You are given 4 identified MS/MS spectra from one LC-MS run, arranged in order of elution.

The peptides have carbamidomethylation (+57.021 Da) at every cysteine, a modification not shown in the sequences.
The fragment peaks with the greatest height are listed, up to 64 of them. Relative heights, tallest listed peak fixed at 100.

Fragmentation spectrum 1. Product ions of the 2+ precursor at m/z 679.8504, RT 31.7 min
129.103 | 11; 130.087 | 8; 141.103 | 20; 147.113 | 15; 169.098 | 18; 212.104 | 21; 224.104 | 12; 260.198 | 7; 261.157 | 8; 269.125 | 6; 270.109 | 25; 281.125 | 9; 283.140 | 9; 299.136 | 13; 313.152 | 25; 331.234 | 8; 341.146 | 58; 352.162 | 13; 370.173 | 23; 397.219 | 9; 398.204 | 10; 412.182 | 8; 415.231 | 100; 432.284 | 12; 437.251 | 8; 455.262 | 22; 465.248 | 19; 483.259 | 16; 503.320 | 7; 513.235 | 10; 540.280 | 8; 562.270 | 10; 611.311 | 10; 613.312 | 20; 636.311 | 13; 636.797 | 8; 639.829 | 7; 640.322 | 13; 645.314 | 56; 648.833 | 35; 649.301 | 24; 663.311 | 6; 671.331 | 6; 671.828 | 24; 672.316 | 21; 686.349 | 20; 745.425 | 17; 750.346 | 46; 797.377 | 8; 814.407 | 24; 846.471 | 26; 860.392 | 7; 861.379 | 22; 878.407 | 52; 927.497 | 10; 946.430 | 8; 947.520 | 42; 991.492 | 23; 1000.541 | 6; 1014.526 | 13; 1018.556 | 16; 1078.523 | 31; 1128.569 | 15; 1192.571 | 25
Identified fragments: 147.113 y1 +K, 260.198 y2 +L, 331.234 y3 +A, 432.284 y4 +T, 503.320 y5 +A, 745.425 y7 +NQ, 846.471 y8 +T, 947.520 y9 +T, 1018.556 y10 +A, 270.109 b3 +(pyro)-QSA, 341.146 b4 +A, 412.182 b5 +A, 513.235 b6 +T, 129.103 y1-H2O, 130.087 y1-NH3, 1000.541 y10-H2O, 313.152 a4, 671.331 parent-NH3²⁺
Leading candidate: (pyro)-QSAAATTNQATALK - 99%

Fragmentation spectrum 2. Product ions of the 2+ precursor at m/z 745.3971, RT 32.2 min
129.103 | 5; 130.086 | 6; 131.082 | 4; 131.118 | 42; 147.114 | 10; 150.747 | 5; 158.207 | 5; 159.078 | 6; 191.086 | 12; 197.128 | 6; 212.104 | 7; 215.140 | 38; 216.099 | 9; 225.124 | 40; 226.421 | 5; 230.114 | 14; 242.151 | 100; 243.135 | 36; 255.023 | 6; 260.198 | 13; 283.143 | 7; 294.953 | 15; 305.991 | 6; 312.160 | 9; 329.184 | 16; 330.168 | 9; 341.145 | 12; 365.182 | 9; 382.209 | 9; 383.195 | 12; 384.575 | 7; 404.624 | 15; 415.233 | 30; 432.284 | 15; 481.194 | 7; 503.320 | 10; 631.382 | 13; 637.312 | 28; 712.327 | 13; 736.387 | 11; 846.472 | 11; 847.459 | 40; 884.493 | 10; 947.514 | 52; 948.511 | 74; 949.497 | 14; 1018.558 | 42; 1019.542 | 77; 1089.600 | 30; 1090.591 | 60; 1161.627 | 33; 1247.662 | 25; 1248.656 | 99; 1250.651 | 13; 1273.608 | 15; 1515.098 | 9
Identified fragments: 147.114 y1 +K, 260.198 y2 +L, 432.284 y4 +TA, 503.320 y5 +A, 631.382 y6 +Q, 847.459 y8 +TN(deam), 948.511 y9 +T, 1019.542 y10 +A, 1090.591 y11 +A, 1161.627 y12 +A, 1248.656 y13 +S, 242.151 b2 +LQ, 329.184 b3 +S, 129.103 y1-H2O, 130.086 y1-NH3, 415.233 y8-H2O²⁺, 225.124 b2-NH3, 312.160 b3-NH3, 382.209 b4-H2O, 383.195 b4-NH3, 736.387 parent-H2O²⁺, 131.082 internal SA-CO, 159.078 internal SA, 212.104 internal SAA-H2O, 216.099 internal QS, 230.114 internal SAA
Leading candidate: LQSAAATTN(deam)QATALK - 95%

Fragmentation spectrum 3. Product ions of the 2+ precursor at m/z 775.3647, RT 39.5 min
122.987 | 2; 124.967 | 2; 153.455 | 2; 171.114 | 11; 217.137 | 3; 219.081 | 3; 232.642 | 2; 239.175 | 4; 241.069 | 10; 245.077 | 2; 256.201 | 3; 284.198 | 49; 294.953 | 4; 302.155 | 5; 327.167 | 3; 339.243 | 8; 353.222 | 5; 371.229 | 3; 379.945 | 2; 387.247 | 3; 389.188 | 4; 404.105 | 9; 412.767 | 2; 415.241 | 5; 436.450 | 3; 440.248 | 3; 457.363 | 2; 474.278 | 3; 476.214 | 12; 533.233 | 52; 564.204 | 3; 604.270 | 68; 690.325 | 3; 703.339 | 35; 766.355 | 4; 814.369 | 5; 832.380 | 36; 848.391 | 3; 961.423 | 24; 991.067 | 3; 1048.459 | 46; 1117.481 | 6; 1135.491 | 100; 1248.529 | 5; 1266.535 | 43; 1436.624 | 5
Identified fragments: 476.214 y4, 533.233 y5 +G, 604.270 y6 +A, 703.339 y7 +V, 832.380 y8 +E, 961.423 y9 +E, 1048.459 y10 +S, 1135.491 y11 +S, 1266.535 y12 +M, 171.114 b2 +LG, 284.198 b3 +I, 415.241 b4 +M, 245.077 y2-H2O, 814.369 y8-H2O, 1117.481 y11-H2O, 1248.529 y12-H2O, 256.201 a3, 387.247 a4, 766.355 parent-H2O²⁺, 219.081 internal MS, 302.155 internal GIM, 389.188 internal GIMS
Leading candidate: LGIMSSEEVAGGRED - 99%

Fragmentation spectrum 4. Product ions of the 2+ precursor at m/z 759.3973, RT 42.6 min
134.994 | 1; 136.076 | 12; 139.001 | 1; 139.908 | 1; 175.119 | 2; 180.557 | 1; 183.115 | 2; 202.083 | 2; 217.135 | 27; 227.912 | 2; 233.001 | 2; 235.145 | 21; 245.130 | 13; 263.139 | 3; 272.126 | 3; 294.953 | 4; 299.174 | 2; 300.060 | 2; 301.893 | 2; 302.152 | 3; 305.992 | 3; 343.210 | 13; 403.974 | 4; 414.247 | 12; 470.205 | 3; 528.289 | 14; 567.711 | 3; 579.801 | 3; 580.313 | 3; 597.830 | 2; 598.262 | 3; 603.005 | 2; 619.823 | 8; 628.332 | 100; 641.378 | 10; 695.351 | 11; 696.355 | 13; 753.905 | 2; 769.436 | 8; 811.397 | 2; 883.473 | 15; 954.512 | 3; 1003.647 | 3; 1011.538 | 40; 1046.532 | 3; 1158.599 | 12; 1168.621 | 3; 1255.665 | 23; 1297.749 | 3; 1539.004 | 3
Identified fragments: 175.119 y1 +R, 343.210 y3 +PA, 414.247 y4 +A, 528.289 y5 +N, 641.378 y6 +L, 769.436 y7 +Q, 883.473 y8 +N, 954.512 y9 +A, 1011.538 y10 +G, 1158.599 y11 +F, 579.801 y11²⁺, 1255.665 y12 +P, 628.332 y12²⁺, 263.139 b2 +YV, 619.823 y12-NH3²⁺, 245.130 b2-H2O, 235.145 a2, 299.174 internal LNA, 302.152 internal PFG, 136.076 immonium Y
Leading candidate: YVPFGANQLNAPAR - 99%

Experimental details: Material from Homo sapiens was analysed. The technique used to fragment the peptides was HCD.